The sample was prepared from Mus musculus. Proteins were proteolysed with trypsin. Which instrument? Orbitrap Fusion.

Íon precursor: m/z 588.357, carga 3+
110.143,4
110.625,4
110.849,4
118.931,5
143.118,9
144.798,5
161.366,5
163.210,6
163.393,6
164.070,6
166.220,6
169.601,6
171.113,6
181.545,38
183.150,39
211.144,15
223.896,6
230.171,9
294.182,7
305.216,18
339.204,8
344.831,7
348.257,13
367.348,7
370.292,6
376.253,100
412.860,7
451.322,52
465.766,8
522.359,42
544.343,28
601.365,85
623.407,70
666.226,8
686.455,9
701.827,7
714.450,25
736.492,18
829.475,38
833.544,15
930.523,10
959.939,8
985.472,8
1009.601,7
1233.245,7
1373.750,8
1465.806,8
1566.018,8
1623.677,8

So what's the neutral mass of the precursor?
The calculation (m/z − 1.00728) × 3 returns 1762.049 Da.

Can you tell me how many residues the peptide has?
Length: 12 residues.

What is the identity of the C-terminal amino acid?
It is lysine (K).

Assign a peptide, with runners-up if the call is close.
[TMTpro]-APAGIDTPLTAK[TMTpro]
Certainty: 99%

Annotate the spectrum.
143.118 internal-GI-28; 171.113 internal-GI; 183.150 internal-PL-28; 211.144 internal-PL; 305.216 cleaved tag; 339.204 internal-PAGI; 348.257 a1; 376.253 b1; 451.322 y1; 522.359 y2; 544.343 b3; 601.365 b4; 623.407 y3; 686.455 a5; 714.450 b5; 736.492 y4; 829.475 b6; 833.544 y5; 930.523 b7

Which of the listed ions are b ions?
b1, b3, b4, b5, b6 and b7.

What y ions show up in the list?
y1, y2, y3, y4 and y5.